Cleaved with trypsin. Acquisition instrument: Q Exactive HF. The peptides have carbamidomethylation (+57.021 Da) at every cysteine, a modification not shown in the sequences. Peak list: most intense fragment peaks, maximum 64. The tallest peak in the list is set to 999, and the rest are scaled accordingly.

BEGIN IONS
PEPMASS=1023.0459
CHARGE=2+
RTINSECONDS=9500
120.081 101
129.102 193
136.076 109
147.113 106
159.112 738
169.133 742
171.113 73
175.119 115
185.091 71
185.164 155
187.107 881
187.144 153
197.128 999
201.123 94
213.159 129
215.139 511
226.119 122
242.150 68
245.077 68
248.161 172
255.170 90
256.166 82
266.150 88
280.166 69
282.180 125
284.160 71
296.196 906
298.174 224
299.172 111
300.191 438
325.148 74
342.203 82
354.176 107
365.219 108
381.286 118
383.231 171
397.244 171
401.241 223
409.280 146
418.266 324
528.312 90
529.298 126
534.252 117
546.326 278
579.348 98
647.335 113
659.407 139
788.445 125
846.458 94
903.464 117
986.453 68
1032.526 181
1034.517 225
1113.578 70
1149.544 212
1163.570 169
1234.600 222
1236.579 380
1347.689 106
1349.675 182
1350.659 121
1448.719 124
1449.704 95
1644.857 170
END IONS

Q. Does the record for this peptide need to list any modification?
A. Yes, this peptide carries deamidation on N10.

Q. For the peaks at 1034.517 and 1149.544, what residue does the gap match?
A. The separation is 115.027, consistent with asparagine (N) with deamidation at residue mass 115.027.

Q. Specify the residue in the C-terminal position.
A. The residue is lysine (K).

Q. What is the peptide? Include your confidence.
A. SVLTPVVISN[Deamidated]MDEIQGLTK
Probability correct: 0.99

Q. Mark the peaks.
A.
- 129.102: y1-H2O
- 147.113: y1
- 159.112: a2
- 169.133: internal PV-CO
- 171.113: internal GL
- 185.164: internal VL-CO
- 187.107: b2
- 187.144: internal LT-CO
- 197.128: internal PV
- 201.123: internal IS
- 213.159: internal VL
- 215.139: internal LT
- 242.150: internal IQ
- 245.077: internal DE
- 248.161: y2
- 280.166: internal TPV-H2O
- 282.180: b3-H2O
- 296.196: internal PVV
- 298.174: internal TPV
- 299.172: internal IQG
- 300.191: b3
- 383.231: b4-H2O
- 397.244: internal TPVV
- 401.241: b4
- 409.280: internal PVVI
- 418.266: y4
- 528.312: y5-H2O
- 529.298: y5-NH3
- 546.326: y5
- 579.348: b6-H2O
- 659.407: y6
- 788.445: y7
- 903.464: y8
- 1034.517: y9
- 1149.544: y10
- 1236.579: y11
- 1349.675: y12
- 1448.719: y13
- 1644.857: y15

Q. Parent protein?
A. PTS system glucose-specific EIIA component (crr, B4EZR8, Proteus mirabilis), residues 134 to 152.

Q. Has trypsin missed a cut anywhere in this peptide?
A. There are none.

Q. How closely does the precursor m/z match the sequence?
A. Referenced to the computed m/z of 1023.0454, the error is +0.5 ppm.

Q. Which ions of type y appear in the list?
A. y1, y2, y4, y5, y6, y7, y8, y9, y10, y11, y12, y13 and y15.